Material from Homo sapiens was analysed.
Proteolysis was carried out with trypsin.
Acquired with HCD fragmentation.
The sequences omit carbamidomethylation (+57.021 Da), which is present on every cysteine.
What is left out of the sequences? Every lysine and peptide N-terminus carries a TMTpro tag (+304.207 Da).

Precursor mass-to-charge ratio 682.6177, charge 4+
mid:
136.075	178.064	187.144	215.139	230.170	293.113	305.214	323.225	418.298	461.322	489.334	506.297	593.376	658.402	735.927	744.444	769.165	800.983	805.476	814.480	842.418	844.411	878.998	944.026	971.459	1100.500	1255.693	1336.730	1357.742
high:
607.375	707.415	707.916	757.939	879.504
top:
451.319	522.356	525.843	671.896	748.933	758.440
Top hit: LAKEYEATLEECCAK - very high
PTMs: only the fixed ones
Molecular formula: C100[13C]21H198N22[15N]6O37S2
Calculated monoisotopic mass: 2726.4441 Da
Precursor error: -0.9 ppm
Taxon: Bos taurus
Marked peaks:
y1	451.319
y2	522.356
y4	842.418
y5	971.459
y6	1100.500
b1	418.298
b2	489.334
b3^2	461.322
b4^2	525.843
b5^2	607.375
b6^2	671.896
b7^2	707.415
b8^2	757.939
b9^2	814.480
b10^2	878.998
b8-H2O^2	748.933
b9-H2O^2	805.476
internal TL-CO	187.144
internal TL	215.139
internal EY	293.113
imm. Y	136.075
cleaved tag	305.214
b7^2+i	707.916
b8^2+i	758.440